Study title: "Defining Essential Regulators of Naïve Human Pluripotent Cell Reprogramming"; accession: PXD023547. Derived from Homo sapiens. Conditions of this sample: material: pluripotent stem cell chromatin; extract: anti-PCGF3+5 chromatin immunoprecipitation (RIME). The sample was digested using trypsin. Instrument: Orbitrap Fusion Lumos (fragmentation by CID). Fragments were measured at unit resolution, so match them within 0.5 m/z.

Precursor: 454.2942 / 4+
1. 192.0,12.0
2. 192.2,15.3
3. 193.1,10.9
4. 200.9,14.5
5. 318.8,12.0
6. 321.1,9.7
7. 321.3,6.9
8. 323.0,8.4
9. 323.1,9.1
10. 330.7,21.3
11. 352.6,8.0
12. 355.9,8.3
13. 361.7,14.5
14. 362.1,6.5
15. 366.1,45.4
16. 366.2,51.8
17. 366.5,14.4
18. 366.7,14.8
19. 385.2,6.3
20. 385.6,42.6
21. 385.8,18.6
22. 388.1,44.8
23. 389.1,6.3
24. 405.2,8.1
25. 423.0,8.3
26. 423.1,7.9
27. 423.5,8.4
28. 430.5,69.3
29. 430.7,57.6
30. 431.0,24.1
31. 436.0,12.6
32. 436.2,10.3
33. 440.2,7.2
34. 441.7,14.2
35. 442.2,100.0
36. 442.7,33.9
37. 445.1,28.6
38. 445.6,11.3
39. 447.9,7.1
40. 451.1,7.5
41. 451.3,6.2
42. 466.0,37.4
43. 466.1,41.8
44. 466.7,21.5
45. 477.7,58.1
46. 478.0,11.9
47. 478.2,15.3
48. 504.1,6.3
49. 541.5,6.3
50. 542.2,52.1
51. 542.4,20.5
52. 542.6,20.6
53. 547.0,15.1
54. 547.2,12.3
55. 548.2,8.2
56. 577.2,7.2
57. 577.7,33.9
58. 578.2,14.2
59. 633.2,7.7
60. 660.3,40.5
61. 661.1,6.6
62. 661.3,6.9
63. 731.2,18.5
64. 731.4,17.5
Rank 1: [+304.2071]-EILAEAK[+304.2071]K[+304.2071]
Match probability: 0.99
Modified residues: a TMTpro tag on the N-terminus, a TMTpro tag on K7 and a TMTpro tag on K8 | Molecular formula: C64[13C]21H147N13[15N]6O22 | Calculated mass: 1813.1495 Da | Precursor mass error: -1.0 ppm | Explained intensity: 41% | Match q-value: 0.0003 | Protein's organism: Staphylococcus aureus | Neutral mass: 1813.148 Da
Annotated peaks: y1 451.1, y2^2 442.2, y3^2 477.7, y4^2 542.2, y5^2 577.7, y5^3 385.6, b2 547.2, b3 660.3, b4 731.2, b4^2 366.2, b5^2 430.5, b6^2 466.1, b3 iso1 661.1